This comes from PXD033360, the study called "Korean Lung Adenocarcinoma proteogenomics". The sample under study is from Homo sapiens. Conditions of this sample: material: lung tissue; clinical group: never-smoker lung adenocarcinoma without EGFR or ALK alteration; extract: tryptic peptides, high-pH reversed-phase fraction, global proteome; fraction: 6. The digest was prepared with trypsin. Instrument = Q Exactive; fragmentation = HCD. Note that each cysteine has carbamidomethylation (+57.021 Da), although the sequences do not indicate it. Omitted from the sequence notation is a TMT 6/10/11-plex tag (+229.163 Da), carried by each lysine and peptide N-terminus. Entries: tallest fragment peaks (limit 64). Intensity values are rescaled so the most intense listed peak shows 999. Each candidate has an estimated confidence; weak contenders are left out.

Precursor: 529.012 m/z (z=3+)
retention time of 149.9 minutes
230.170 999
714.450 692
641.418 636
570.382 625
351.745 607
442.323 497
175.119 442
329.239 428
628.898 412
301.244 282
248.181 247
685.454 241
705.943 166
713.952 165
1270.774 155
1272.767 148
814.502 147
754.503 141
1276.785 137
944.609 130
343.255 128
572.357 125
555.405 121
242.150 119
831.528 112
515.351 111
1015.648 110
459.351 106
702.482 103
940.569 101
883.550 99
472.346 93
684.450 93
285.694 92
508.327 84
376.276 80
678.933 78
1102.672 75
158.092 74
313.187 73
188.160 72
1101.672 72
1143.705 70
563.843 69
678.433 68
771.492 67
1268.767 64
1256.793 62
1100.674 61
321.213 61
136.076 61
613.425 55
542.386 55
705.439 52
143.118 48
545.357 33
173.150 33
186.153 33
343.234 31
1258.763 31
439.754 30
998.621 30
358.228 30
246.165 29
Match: KM[+15.9949]PLAPPK (very low, 30%); or ILQGIKELGR (very low, 15%)
Different peptides fit this precursor.
Neutral mass: 1584.014 Da
Fragment ions under the best match:
| m/z | ion |
|---|---|
| 230.170 | intact tag |
| 285.694 | y3^2 |
| 321.213 | y4^2 |
| 376.276 | y1 |
| 508.327 | b5^2 |
| 570.382 | y3 |
| 641.418 | y4 |
| 754.503 | y5 |
| 814.502 | b3-NH3 |
| 831.528 | b3 |
| 944.609 | b4 |
| 998.621 | b5-NH3 |
| 1015.648 | b5 |